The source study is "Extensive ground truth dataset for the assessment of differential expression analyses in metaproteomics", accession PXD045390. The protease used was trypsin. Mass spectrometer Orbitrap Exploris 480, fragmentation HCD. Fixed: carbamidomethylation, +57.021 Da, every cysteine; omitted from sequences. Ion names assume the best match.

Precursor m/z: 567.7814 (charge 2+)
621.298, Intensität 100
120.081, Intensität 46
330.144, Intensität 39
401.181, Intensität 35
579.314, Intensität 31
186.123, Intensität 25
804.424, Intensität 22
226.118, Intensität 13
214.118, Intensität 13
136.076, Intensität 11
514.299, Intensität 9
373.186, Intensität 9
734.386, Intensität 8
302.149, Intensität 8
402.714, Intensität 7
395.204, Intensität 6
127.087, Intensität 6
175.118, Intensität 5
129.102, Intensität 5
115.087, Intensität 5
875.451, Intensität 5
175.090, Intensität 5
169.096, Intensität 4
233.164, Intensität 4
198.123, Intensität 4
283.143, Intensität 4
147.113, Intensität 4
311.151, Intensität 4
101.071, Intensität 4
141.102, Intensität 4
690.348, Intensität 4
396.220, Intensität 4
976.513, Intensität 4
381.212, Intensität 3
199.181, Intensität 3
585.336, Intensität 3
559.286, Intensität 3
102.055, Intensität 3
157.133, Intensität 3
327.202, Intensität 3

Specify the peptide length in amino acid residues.
The peptide has 10 residues.

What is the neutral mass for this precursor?
Take the m/z, subtract 1.00728, multiply what remains by 2, and you get 1133.548 Da.

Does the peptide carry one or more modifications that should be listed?
Yes. Modification(s): cyclisation to pyroglutamate on the N-terminus.

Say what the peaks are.
175.12: y1
395.20: y3
621.30: y5
311.15: y5²⁺
734.39: y6
330.14: b3
401.18: b4
302.15: a3
373.19: a4
101.07: immonium Q
102.06: immonium E
120.08: immonium F
136.08: immonium Y

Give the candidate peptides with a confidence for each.
* (pyro)-QAFAIPEGYR	0.95
Another precursor seems to contribute: NVLSYFTAPQPTSFK/3 at m/z 567.29, with y1 147.11, b2 214.12, b3 327.20, y3 381.21, y5 579.31, y7 804.42, y9 976.51